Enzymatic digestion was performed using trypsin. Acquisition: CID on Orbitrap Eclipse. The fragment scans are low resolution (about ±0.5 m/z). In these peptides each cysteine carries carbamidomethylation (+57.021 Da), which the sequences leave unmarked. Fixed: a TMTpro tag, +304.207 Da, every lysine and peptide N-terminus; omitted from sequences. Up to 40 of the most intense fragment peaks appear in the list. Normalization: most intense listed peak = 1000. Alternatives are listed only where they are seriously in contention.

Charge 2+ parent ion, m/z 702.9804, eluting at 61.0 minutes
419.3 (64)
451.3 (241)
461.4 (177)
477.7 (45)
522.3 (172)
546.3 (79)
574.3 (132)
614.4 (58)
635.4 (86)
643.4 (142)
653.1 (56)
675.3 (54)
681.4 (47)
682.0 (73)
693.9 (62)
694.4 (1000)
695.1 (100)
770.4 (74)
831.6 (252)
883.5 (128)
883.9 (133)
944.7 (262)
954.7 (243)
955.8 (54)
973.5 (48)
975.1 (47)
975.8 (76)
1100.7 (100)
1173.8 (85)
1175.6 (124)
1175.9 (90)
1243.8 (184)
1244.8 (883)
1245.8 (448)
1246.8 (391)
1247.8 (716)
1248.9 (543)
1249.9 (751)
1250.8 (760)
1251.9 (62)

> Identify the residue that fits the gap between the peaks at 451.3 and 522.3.
The spacing of 71.0 matches alanine (A), whose residue mass is 71.0.

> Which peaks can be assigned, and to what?
y1+ +K = 451.3, y2+ +A = 522.3, y3+ +I = 635.4, y5+ +PV = 831.6, y6+ +L = 944.7, b1+ +R = 461.4, b2+ +L = 574.3, b4+ +PV = 770.4, b5+ +I = 883.5, b6+ +A = 954.7, a2+ = 546.3, a3+ = 643.4, prec-H2O++ = 694.4, b6+ 13C = 955.8

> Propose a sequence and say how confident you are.
RLPVIAK, 99%

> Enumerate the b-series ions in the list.
b1, b2, b4, b5 and b6.

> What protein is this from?
Pyruvate kinase (KY5_1972c, A0A291Q5B4), residues 212 to 218 (other genes whose proteins hold it: 1).